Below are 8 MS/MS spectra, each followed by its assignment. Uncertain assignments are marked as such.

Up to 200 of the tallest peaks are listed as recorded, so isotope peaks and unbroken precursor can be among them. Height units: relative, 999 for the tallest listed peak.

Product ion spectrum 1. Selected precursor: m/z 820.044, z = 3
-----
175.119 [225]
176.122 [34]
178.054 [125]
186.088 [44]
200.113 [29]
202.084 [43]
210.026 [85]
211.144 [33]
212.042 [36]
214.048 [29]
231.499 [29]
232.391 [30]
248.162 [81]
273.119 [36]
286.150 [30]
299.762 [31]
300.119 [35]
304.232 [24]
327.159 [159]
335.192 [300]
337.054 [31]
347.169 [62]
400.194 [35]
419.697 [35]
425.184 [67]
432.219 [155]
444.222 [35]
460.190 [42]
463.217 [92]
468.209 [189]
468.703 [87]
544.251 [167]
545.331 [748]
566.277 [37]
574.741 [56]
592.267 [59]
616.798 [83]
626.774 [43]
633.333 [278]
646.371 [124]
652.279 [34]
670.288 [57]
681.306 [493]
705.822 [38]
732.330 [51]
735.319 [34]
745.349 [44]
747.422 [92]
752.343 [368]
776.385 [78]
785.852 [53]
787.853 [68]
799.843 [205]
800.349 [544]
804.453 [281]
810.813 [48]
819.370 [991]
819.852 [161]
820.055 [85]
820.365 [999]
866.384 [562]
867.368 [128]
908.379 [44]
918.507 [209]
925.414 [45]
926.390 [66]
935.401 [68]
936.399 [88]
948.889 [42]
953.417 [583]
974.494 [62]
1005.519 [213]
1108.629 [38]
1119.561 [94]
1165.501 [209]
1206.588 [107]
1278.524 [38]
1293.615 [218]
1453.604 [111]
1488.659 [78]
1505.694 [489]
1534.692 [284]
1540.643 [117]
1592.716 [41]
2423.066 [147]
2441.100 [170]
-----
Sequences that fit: unidentified
Precursor neutral mass: 2457.110 Da

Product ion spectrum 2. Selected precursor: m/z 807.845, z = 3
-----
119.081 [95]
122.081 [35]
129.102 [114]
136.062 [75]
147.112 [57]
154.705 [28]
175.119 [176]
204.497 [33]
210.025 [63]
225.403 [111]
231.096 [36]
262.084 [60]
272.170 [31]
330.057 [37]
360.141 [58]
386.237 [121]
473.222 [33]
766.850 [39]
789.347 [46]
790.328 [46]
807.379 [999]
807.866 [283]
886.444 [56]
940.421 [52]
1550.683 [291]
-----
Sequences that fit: unknown
Precursor neutral mass: 2420.513 Da

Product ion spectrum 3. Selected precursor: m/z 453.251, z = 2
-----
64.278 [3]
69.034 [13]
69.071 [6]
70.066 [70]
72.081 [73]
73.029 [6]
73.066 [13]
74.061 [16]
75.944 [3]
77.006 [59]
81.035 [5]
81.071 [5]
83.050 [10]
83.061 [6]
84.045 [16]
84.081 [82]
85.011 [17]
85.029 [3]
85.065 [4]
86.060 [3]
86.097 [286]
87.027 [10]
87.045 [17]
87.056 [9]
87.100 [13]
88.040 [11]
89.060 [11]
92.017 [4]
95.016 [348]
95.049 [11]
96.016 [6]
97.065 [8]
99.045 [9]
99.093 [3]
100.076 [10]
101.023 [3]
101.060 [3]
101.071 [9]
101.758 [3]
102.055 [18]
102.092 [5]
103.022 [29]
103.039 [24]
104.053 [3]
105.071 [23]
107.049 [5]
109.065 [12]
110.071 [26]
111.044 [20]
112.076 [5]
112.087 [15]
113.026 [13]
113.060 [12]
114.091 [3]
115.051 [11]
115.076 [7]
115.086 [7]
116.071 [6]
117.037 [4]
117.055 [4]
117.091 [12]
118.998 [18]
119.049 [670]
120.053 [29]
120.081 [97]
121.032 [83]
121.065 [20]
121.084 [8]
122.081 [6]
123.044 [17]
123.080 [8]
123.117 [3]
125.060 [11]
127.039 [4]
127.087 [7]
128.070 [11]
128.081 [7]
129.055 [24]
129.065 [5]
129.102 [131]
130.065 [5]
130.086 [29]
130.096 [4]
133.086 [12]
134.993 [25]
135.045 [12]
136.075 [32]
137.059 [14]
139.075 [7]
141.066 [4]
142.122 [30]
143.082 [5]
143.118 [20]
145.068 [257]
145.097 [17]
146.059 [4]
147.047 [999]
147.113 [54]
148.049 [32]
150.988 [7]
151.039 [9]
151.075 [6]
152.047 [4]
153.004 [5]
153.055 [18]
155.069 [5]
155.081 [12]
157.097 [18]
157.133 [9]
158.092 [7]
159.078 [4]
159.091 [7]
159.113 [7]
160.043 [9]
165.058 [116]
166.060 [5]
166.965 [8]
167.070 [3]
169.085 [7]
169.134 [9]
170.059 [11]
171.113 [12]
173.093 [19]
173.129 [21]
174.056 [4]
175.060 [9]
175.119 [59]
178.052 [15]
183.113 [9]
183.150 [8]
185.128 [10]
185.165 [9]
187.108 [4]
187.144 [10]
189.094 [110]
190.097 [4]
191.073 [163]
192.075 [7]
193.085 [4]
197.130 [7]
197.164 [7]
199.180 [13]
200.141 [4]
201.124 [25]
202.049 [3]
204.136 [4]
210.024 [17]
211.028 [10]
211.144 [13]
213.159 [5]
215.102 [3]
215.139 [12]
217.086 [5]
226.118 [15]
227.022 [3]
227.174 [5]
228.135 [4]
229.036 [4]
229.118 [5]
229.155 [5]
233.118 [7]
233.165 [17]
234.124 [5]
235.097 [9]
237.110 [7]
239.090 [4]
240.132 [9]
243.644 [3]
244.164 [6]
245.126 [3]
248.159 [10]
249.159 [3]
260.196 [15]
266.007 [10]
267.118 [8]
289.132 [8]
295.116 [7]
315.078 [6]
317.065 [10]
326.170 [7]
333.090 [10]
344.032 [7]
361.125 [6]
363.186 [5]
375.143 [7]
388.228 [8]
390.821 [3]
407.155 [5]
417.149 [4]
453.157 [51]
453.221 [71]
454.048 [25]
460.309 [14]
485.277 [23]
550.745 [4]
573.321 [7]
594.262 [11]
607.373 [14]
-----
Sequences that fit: no confident match
Precursor neutral mass: 904.487 Da

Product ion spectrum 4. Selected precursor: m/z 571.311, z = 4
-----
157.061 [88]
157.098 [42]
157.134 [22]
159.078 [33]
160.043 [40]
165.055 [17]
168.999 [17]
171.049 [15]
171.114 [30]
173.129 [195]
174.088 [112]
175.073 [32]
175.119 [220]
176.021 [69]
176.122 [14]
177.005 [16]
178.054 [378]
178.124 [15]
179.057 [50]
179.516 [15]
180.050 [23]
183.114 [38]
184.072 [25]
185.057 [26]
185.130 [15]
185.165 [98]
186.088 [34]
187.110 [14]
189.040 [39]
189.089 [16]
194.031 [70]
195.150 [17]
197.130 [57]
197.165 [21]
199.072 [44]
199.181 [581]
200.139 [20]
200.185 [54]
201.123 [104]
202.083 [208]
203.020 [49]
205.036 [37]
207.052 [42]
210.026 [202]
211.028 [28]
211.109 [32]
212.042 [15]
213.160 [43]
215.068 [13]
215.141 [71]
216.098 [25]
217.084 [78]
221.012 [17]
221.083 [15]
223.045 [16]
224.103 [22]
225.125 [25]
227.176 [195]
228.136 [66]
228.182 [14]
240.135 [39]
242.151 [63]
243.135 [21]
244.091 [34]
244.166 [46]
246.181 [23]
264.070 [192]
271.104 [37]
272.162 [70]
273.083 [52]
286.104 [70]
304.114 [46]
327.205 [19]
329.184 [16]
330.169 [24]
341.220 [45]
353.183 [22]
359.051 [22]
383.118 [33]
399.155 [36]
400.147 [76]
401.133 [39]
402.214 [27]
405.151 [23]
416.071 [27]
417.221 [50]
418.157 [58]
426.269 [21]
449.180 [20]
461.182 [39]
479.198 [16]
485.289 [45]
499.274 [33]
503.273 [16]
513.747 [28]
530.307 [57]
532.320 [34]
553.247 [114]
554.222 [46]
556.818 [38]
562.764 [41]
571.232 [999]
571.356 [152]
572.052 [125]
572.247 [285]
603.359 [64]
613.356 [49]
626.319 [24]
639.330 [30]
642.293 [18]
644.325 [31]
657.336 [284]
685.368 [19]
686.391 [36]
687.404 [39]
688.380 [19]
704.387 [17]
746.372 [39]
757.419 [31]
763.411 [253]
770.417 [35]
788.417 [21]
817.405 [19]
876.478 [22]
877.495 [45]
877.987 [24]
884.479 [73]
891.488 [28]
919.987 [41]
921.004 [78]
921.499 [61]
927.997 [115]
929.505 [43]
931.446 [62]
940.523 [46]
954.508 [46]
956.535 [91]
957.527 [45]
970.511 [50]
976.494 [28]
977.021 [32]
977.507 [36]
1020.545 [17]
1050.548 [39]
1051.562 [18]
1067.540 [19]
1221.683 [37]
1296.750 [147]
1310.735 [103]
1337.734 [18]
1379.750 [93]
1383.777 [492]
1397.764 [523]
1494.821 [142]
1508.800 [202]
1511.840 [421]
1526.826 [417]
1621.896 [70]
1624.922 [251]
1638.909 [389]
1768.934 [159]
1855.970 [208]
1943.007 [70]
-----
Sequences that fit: no peptide assigned
Precursor neutral mass: 2281.215 Da

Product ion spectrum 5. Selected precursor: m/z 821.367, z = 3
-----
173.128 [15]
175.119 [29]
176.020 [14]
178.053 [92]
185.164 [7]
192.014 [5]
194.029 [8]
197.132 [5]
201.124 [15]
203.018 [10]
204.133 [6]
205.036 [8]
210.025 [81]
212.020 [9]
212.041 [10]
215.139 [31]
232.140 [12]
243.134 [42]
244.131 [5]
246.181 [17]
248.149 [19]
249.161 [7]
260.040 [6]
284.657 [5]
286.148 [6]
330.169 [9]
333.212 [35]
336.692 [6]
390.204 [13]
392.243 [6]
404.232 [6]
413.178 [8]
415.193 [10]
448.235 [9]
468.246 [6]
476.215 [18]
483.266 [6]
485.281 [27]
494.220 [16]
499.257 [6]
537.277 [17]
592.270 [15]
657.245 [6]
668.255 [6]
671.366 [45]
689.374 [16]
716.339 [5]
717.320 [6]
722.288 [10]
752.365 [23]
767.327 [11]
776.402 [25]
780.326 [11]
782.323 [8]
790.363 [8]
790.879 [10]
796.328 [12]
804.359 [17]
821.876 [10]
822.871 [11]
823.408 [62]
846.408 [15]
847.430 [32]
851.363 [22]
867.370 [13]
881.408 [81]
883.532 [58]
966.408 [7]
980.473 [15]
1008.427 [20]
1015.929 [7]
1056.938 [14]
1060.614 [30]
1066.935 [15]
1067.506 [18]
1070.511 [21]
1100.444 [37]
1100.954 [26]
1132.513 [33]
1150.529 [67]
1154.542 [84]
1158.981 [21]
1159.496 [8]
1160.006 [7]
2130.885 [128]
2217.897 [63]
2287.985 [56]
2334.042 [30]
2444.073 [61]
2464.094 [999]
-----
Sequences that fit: none found
Precursor neutral mass: 2461.079 Da

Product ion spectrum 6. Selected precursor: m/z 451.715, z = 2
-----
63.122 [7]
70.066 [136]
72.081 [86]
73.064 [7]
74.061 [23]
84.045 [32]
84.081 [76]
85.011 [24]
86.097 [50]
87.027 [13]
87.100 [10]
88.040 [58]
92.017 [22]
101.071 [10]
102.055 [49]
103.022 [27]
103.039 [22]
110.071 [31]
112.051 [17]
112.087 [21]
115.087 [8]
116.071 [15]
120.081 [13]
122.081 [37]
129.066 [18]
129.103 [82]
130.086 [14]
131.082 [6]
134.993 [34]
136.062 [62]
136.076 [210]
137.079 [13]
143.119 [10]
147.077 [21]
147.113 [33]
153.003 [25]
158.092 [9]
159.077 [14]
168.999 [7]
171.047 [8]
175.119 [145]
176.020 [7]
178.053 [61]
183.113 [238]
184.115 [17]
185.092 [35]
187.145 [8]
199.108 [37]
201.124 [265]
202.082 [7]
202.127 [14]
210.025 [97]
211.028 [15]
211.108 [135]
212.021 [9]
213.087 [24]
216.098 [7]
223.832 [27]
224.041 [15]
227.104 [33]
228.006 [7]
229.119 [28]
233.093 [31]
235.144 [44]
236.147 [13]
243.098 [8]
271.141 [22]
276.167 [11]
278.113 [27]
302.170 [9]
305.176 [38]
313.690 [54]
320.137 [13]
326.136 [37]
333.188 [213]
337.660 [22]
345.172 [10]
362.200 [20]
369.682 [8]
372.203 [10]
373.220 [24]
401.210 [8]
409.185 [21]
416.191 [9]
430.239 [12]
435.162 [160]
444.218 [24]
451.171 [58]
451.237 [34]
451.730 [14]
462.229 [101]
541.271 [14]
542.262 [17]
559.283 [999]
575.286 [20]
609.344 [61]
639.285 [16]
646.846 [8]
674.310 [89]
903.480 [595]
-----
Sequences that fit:
1. EVDPEGTR (0.95)
Modified residues: none
Bonds covered: 6 of 7
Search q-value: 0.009
Precursor neutral mass: 901.415 Da
Ion assignments: 559.28 -> y5 | 201.12 -> a2 | 333.19 -> y3 | 175.12 -> y1 | 70.07 -> immonium P | 211.11 -> b2-H2O | 462.23 -> y4 | 674.31 -> y6 | 72.08 -> immonium V | 88.04 -> immonium D | 102.06 -> a1 | 199.11 -> int(PE-CO) | 326.14 -> b3-H2O | 185.09 -> int(DP-CO) | 227.10 -> int(PE) | 84.05 -> immonium E-H2O | 229.12 -> b2 | 213.09 -> int(DP) | 444.22 -> y4-H2O | 74.06 -> immonium T | 337.66 -> y6++ | 271.14 -> y5-H2O++ | 112.09 -> immonium R-NH3 | 542.26 -> y5-NH3 | 159.08 -> int(GT) | 541.27 -> y5-H2O | 202.13 -> a2 isotope | 276.17 -> y2 | 158.09 -> y1-NH3 | 131.08 -> int(GT-CO)

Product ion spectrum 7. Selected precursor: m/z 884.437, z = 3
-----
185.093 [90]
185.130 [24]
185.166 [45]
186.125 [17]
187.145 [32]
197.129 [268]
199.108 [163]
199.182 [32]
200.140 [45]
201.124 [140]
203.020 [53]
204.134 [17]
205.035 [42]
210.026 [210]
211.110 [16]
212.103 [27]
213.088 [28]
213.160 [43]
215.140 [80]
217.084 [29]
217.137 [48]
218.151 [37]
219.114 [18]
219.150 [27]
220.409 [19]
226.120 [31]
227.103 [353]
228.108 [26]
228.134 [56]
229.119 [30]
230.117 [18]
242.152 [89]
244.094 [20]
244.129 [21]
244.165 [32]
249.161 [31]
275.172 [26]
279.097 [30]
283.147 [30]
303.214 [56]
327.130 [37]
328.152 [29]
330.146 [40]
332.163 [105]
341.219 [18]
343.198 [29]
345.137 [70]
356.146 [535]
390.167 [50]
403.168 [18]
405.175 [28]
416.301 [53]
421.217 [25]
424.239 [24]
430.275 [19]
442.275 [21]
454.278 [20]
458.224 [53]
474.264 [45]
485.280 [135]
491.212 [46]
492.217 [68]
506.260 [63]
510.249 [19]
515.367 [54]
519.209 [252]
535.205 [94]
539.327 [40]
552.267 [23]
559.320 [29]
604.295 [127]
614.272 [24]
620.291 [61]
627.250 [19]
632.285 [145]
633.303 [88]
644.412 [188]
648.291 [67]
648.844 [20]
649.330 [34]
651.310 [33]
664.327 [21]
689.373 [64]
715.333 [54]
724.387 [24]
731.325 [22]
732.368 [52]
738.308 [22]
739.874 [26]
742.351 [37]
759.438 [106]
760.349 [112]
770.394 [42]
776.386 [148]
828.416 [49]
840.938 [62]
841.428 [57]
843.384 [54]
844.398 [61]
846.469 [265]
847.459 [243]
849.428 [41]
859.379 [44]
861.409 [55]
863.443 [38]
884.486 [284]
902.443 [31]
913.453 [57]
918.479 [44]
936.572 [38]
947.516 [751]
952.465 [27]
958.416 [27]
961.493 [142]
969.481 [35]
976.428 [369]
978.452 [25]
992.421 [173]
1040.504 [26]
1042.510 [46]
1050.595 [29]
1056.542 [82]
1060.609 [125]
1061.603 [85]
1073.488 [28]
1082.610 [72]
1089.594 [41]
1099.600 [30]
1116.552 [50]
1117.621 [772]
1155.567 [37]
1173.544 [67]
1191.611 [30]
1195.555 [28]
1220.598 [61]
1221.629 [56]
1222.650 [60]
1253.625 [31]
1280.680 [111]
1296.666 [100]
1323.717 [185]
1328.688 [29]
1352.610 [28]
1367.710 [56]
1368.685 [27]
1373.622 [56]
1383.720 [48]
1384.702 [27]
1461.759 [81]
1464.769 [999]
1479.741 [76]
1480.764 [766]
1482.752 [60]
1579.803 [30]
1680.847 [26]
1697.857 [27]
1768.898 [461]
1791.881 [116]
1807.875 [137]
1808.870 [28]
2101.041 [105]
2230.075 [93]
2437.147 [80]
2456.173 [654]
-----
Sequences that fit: no confident match
Precursor neutral mass: 2650.289 Da

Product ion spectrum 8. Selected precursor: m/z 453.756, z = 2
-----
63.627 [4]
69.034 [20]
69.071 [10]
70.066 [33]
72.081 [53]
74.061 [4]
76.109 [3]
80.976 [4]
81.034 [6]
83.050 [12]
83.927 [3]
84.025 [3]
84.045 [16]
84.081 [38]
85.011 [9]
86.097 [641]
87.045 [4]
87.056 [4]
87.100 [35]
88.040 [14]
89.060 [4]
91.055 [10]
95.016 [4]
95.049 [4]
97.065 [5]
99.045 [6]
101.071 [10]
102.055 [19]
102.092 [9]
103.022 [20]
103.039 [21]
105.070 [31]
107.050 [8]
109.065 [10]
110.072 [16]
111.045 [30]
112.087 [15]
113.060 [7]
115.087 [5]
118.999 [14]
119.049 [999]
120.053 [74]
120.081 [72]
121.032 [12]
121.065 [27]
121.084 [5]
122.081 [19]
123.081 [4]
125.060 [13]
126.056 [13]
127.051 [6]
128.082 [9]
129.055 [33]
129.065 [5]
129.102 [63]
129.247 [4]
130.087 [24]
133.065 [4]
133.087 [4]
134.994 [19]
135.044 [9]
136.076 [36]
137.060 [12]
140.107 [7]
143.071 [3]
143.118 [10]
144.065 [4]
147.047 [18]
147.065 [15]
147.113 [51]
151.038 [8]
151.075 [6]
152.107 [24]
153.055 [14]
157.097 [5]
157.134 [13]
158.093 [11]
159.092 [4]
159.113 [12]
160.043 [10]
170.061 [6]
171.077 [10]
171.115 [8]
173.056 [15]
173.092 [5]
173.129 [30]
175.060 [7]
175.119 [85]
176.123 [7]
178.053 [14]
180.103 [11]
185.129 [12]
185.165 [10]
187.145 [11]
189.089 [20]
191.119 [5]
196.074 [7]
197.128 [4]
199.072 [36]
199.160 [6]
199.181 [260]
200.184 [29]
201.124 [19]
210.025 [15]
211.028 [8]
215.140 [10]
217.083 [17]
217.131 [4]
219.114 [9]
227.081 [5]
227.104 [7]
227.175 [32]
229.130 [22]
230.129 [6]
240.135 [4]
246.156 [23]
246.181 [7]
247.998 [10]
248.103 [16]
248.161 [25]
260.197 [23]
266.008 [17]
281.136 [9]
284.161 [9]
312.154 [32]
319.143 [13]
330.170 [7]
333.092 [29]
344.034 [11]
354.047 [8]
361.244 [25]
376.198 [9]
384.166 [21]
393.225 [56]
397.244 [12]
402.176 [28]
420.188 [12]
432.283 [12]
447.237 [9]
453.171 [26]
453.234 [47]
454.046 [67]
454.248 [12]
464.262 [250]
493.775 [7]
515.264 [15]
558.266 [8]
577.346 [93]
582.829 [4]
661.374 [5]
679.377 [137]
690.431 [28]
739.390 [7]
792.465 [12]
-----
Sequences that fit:
1. ESLIAFAR (0.95)
Modified residues: none
Bonds covered: 6 of 7
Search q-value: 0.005
Precursor neutral mass: 905.497 Da
Ion assignments: 86.10 -> immonium L/I | 464.26 -> y4 | 577.35 -> y5 | 175.12 -> y1 | 120.08 -> immonium F | 393.23 -> y3 | 199.07 -> b2-H2O | 87.10 -> immonium L/I isotope | 312.15 -> b3-H2O | 690.43 -> y6 | 246.16 -> y2 | 229.13 -> y2-NH3 | 189.09 -> a2 | 102.06 -> a1 | 217.08 -> b2 | 84.05 -> immonium E-H2O | 112.09 -> immonium R-NH3 | 158.09 -> y1-NH3 | 376.20 -> y3-NH3 | 447.24 -> y4-NH3 | 330.17 -> b3 | 176.12 -> y1 isotope | 121.08 -> immonium F isotope

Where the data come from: Species in the dataset: Chlamydomonas reinhardtii and Saccharomyces cerevisiae. The enzyme used for digestion was trypsin. Recorded on Q Exactive HF. Fragment m/z values are singly charged equivalents where a charge could be assigned, and as recorded otherwise.